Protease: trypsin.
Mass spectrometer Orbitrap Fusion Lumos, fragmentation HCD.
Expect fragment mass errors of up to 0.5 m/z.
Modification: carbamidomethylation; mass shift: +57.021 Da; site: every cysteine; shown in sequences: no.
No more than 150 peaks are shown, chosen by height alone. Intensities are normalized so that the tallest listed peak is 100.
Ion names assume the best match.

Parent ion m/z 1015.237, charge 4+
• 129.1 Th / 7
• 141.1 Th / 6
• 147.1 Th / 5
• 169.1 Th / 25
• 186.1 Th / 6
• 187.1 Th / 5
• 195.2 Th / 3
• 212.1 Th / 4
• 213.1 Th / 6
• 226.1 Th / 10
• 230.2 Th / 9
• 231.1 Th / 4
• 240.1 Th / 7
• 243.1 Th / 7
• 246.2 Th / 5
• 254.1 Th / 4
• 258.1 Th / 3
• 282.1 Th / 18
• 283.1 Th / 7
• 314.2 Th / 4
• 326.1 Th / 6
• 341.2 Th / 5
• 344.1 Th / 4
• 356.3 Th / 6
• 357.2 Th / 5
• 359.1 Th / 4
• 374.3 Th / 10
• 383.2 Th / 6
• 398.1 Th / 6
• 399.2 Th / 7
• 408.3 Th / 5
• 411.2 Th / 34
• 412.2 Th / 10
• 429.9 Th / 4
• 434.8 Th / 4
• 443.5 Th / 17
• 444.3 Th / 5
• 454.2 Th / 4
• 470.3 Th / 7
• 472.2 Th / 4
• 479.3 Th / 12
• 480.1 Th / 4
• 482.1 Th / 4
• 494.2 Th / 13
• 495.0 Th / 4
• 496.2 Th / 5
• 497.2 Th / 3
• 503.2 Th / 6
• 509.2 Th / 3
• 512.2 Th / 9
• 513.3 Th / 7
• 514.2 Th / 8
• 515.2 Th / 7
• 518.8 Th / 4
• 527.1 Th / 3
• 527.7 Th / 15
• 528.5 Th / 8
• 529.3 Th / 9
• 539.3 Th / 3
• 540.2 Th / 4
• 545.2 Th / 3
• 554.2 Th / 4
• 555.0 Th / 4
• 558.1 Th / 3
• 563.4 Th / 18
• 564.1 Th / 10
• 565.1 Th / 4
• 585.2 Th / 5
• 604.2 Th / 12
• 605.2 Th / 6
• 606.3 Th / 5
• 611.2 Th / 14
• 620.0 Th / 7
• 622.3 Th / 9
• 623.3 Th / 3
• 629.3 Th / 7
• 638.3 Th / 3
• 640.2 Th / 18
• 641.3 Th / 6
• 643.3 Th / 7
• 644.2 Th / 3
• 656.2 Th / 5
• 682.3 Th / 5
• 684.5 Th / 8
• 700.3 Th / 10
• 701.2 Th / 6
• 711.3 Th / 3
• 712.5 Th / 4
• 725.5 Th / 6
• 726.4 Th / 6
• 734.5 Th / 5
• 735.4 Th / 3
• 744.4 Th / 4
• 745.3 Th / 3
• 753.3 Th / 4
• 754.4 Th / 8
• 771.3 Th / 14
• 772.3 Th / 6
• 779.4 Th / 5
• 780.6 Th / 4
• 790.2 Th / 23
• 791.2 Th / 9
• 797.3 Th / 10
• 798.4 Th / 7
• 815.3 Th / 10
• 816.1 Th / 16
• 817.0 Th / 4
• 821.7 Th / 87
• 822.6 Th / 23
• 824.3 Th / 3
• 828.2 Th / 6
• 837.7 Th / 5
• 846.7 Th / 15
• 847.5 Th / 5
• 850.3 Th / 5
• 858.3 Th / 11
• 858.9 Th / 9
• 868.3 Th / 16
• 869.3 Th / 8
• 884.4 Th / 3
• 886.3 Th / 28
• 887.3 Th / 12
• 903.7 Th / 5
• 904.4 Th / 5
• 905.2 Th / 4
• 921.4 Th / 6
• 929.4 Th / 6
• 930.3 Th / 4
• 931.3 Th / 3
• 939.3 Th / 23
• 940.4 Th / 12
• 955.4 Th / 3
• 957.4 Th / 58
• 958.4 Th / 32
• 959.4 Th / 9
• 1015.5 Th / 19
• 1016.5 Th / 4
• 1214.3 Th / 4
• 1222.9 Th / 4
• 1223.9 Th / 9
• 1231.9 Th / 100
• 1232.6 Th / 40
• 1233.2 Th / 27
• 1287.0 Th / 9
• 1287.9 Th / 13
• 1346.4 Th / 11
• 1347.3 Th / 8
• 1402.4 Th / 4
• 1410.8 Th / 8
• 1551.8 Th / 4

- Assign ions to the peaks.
  y21++ (1231.9); y21+++ (821.7); b11 (957.4); b11 isotope (958.4); b10 (886.3); b2-H2O (169.1); y6 or y13++ (790.2); b11-H2O (939.3); b13++ (563.4); b10-H2O (868.3); y14++ (846.7); b12++ (527.7); b7-H2O (611.2); b11-H2O isotope (940.4); b10 isotope (887.3); y5 (604.2); b11++ (479.3); y23++ (1346.4); a10 or y22-H2O+++ (858.3); b9 (815.3); y3 (374.3); b9-H2O (797.3); a3 (230.2); y24++ (1410.8); b15++ (684.5); b10-H2O isotope (869.3); b6 (514.2); b3-H2O (240.1); b7 (629.3); y4 (503.2); y5 isotope (605.2); y2 (246.2); y1 (147.1); b8 (744.4); b3 (258.1)

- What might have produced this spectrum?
  EGAGKADDAAAPALETQPQGDEEDIASRYPTLWTEQVK
Reliability: very high
Next best: none

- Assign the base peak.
  m/z 1231.9: y21++, the last 21 residues (PQGDEEDIASRYPTLWTEQVK), charge 2+.

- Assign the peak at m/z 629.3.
  m/z 629.3: b7, the first 7 residues (EGAGKAD), charge 1+.

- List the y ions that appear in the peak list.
  y1, y2, y3, y4, y5, y14, y21, y23 and y24.

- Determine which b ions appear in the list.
  b3, b6, b7, b8, b9, b10, b11, b12, b13 and b15.